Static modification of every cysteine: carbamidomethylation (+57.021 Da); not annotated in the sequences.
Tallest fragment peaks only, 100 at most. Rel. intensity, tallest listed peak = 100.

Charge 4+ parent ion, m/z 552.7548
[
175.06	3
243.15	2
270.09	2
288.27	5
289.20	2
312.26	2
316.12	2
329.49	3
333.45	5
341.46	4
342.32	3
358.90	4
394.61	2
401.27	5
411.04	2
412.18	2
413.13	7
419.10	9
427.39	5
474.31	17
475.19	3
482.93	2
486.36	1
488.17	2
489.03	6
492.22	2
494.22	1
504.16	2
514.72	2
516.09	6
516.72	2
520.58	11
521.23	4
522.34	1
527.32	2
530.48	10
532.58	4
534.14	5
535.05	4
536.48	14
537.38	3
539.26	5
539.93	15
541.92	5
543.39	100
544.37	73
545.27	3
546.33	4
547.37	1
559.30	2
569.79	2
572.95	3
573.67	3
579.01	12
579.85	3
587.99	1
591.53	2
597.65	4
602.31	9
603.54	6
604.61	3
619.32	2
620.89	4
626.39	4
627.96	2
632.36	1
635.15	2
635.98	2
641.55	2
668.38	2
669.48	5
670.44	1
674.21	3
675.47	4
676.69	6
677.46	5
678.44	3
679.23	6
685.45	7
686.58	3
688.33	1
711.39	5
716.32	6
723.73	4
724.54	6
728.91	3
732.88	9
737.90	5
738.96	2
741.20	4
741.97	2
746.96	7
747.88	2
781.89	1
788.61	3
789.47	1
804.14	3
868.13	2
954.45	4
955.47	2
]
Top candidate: ERDFYQDHTYHNQWLR, 99%
Elemental formula: C99H134N30O29
Calculated mass: 2206.9933 Da
Precursor error: -1.4 ppm
Share of listed intensity explained: 19%
Cleavages seen: 8 of 15
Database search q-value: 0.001
Source protein: KOW domain-containing protein (Tb03.30P12.320, Q57ZE0)
Taxon: Trypanosoma brucei
Fragment annotation: 474.31 [y3]; 536.48 [b12+++]; 579.01 [b13+++]; 530.48 [b12-H2O+++ or b4-H2O]; 419.10 [y9+++]; 602.31 [y4]; 716.32 [y5]; 401.27 [b3]; 288.27 [y2]; 711.39 [b5]; 954.45 [b7]; 175.06 [y1]; 475.19 [y3 iso1]; 955.47 [b7 iso1]

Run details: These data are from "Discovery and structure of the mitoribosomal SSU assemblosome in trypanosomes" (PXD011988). The sample originates from Trypanosoma brucei brucei TREU927. Enzymatic digestion was performed using trypsin. The peptides were measured on LTQ Orbitrap Elite. Expect fragment mass errors of up to 0.5 m/z.